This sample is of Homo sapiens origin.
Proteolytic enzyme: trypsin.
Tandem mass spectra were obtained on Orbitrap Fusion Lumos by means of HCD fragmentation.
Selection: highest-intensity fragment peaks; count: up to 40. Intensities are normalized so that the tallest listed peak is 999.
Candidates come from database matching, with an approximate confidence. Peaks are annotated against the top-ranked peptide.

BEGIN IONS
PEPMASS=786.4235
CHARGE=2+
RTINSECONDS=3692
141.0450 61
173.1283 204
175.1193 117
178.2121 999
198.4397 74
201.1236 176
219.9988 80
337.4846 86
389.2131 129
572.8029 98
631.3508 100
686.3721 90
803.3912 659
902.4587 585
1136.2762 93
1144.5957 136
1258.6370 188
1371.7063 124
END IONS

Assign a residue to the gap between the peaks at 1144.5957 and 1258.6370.
Measured gap 114.0413 versus residue mass 114.0429: a match to asparagine (N).

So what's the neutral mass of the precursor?
The neutral mass is 1570.832 Da, from (m/z − 1.00728) × 2.

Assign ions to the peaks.
a2: 173.1283
y1: 175.1193
b2: 201.1236
y3: 389.2131
y9++: 572.8029
y11++: 686.3721
y7: 803.3912
y8: 902.4587
y9: 1144.5957
y10: 1258.6370

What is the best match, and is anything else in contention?
TVLNK[+114.0429]VGDEIVDR (confidence 0.99)

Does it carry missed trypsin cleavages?
There are none.

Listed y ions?
y1, y3, y7, y8, y9, y10 and y11.